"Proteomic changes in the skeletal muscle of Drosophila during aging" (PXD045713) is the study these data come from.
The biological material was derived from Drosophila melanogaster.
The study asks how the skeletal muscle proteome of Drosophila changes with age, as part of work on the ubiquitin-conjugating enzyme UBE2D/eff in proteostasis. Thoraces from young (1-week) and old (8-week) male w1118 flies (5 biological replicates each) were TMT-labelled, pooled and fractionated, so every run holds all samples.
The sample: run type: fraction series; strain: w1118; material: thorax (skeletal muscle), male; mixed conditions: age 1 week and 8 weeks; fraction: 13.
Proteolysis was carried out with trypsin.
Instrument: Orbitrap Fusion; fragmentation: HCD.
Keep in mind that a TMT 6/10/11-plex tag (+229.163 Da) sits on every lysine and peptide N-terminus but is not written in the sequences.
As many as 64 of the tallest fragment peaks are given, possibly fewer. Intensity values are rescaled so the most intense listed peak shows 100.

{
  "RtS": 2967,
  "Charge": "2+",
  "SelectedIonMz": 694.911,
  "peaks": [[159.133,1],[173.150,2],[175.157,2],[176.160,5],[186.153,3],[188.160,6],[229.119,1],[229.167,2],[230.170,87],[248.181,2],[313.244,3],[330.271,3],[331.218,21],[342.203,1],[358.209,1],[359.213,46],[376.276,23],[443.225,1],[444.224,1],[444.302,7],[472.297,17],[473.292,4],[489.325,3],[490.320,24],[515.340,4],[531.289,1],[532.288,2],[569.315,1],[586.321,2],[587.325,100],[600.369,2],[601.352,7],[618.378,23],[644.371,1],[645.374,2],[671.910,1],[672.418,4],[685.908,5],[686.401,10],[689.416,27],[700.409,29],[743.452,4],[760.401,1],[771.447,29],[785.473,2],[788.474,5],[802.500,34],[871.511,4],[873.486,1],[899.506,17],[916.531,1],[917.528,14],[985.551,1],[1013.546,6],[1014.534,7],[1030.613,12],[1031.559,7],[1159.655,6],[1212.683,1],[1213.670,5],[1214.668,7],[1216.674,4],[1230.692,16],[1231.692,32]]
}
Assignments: 376.276 (y1 +K), 490.320 (y2 +N), 618.378 (y3 +Q), 689.416 (y4 +A), 802.500 (y5 +L), 917.528 (y6 +D), 1030.613 (y7 +L), 359.213 (b1 +E), 472.297 (b2 +L), 587.325 (b3 +D), 700.409 (b4 +L), 771.447 (b5 +A), 899.506 (b6 +Q), 1013.546 (b7 +N), 473.292 (y2-NH3), 600.369 (y3-H2O), 601.352 (y3-NH3), 785.473 (y5-NH3), 569.315 (b3-H2O), 331.218 (a1), 444.302 (a2), 672.418 (a4), 743.452 (a5), 871.511 (a6), 985.551 (a7), 685.908 (p-H2O++), 686.401 (p-NH3++), 229.119 (int(LD)), 342.203 (int(LDL)), 230.170 (whole tag)
Peptide matches: {"ELDLAQNK": 0.99}
Calculated mass: 1387.8077 Da
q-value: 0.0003
Measured neutral mass: 1387.807 Da
Residues whose order the peaks leave open: none